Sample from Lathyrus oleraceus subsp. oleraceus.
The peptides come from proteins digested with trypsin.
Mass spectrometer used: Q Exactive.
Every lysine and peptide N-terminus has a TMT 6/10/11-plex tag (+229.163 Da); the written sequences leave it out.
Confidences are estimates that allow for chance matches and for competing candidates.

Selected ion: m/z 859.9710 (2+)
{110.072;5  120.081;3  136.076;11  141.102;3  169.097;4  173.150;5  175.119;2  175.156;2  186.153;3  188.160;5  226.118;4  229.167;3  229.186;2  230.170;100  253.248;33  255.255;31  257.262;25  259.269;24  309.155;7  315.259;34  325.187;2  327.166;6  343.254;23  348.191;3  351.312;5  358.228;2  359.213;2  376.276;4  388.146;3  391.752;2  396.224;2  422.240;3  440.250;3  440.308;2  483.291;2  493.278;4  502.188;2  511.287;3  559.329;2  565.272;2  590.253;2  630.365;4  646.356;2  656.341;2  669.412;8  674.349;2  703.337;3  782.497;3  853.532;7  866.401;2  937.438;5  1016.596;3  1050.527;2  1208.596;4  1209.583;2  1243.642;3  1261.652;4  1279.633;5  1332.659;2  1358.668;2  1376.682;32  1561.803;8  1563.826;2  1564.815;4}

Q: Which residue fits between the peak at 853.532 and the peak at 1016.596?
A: The peaks are 163.064 apart, matching tyrosine (Y) with residue mass 163.063.

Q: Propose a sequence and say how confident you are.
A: LPAGTIAYLANRDD
Confidence: 0.99
Alternatives: none close

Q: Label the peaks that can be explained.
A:
imm Y 136.076
internal PAG 226.118
intact tag 230.170
a1 315.259
internal PAGT 327.166
b1 343.254
internal IAY 348.191
y3-NH3 388.146
internal PAGTI 440.250
b2 440.308
y4-NH3 502.188
internal PAGTIA 511.287
y5 590.253
b5 669.412
y6 703.337
b6 782.497
b7 853.532
y7 866.401
y8 937.438
b8 1016.596
y9 1050.527
y11 1208.596
y12 1279.633
y13-H2O 1358.668
y13 1376.682

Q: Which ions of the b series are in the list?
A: b1, b2, b5, b6, b7 and b8.

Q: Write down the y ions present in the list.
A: y5, y6, y7, y8, y9, y11, y12 and y13.

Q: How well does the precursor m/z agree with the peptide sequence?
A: That is an error of +4.2 ppm, since the calculated m/z is 859.9674.

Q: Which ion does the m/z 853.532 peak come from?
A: m/z 853.532, ion b7, the first 7 residues (LPAGTIA), charge 1+.